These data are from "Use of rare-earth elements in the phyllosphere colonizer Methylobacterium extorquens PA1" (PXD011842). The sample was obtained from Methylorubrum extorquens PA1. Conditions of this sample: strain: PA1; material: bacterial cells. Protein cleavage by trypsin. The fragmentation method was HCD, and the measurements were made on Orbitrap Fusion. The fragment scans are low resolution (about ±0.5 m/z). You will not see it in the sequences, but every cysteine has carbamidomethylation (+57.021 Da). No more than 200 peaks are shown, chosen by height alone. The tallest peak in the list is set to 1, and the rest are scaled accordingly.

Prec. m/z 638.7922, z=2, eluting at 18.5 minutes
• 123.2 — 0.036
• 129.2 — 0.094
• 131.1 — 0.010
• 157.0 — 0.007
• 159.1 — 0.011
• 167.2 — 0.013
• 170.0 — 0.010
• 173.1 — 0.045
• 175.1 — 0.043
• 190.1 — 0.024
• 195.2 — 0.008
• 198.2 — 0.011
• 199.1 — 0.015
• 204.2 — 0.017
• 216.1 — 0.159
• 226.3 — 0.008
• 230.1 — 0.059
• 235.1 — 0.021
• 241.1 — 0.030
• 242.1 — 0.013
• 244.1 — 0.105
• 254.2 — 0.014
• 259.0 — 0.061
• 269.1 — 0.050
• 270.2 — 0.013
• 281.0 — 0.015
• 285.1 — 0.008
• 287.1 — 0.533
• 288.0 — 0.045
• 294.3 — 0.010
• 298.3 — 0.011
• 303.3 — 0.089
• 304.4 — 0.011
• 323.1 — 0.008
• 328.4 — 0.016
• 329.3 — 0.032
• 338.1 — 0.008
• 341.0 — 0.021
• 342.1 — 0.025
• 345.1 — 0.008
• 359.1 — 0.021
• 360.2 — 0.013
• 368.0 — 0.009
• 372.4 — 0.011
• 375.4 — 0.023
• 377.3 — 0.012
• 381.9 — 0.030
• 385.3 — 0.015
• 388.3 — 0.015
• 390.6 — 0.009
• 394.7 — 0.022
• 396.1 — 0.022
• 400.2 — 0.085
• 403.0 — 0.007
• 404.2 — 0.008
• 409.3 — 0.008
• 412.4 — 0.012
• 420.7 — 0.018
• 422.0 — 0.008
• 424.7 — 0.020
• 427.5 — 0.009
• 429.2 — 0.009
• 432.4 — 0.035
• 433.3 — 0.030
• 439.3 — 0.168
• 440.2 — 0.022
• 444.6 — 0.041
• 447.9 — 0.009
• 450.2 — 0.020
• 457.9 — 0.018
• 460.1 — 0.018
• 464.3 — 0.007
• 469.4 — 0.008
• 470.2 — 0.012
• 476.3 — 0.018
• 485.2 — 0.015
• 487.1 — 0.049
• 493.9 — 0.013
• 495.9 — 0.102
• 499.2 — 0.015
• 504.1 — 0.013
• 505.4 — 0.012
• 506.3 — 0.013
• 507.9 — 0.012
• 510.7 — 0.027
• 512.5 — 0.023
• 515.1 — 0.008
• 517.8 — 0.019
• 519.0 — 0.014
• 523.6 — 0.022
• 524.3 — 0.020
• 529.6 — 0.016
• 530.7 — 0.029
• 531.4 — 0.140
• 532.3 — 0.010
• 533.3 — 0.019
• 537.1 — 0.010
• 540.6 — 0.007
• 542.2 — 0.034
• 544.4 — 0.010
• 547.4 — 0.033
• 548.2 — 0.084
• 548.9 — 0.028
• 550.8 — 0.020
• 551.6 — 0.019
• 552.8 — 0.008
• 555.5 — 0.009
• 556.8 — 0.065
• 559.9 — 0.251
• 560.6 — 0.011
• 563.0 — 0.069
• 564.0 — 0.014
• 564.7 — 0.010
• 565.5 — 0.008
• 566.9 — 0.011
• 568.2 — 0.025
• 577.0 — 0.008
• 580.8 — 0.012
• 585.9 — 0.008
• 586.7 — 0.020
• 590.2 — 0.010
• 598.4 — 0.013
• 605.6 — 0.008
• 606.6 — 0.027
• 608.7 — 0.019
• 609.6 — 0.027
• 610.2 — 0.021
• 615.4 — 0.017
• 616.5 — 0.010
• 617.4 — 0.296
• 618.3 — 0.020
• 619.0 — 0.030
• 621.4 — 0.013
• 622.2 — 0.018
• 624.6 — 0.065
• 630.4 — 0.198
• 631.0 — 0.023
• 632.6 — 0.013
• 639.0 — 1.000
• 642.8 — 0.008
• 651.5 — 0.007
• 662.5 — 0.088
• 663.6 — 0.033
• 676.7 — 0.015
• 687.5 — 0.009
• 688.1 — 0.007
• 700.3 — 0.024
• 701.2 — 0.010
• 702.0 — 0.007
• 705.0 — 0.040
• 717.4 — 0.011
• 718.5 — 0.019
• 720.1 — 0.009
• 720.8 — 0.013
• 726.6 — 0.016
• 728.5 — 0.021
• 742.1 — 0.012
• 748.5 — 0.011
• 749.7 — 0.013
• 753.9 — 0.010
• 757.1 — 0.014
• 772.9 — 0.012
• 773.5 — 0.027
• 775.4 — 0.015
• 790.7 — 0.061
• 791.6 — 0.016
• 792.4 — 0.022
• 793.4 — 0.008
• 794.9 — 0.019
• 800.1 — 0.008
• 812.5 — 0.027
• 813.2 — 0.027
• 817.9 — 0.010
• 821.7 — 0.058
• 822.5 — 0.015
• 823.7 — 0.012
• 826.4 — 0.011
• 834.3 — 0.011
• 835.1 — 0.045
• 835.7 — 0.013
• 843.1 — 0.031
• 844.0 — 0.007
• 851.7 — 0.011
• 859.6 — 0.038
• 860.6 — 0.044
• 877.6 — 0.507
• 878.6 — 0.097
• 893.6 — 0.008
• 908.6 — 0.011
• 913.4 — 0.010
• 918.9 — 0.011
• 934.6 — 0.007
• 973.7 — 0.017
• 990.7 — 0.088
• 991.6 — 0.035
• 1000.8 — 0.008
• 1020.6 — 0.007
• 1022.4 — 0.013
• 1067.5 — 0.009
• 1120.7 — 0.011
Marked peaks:
287.1  b3
877.6  y7
559.9  y10^2+
439.3  y7^2+
216.1  b2
531.4  y9^2+
495.9  y8^2+
878.6  y7 iso1
303.3  y2
990.7  y8
662.5  y5
400.2  b4
259.0  a3
790.7  y6
269.1  b3-H2O
860.6  y7-NH3
175.1  y1
991.6  y8 iso1
432.4  y3
547.4  y4
663.6  y5 iso1
615.4  b6
791.6  y6 iso1
598.4  b6-NH3
198.2  b2-H2O
159.1  b1
Best hit: (+43.01)-DGAISQDDEKR, probability 80%
Neutral mass: 1275.570 Da